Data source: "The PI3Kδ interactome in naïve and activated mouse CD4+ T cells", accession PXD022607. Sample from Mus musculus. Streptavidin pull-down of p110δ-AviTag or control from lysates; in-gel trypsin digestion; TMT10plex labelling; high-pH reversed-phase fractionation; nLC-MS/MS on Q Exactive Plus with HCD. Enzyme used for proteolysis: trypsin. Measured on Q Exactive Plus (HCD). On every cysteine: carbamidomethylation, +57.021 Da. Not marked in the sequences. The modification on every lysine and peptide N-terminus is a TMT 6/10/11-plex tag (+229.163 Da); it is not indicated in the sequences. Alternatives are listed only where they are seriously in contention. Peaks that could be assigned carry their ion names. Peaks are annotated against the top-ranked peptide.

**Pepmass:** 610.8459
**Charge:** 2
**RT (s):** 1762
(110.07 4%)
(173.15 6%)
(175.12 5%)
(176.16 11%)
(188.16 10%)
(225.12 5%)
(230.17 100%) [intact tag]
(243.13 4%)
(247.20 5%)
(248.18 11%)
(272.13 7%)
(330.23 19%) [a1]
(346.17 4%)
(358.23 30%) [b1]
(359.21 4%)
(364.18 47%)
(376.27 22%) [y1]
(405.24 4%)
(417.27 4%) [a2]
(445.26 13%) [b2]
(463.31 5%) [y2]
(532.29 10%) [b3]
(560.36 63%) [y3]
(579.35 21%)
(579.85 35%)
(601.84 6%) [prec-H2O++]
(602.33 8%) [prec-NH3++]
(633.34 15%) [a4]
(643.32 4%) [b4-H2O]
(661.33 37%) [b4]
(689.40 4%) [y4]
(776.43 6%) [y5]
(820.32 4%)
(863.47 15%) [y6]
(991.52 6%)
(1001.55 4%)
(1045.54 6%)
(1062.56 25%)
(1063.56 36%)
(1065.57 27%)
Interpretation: QSSEPSK, probability 99%
Elemental formula: C46[13C]8H91N11[15N]2O18 | Calculated mass: 1219.6814 Da | Precursor error: -3.4 ppm | Explained intensity: 55% | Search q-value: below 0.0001 | From protein: GRB2-associated-binding protein 2 (Gab2, Q9Z1S8) | Measured neutral mass: 1219.677 Da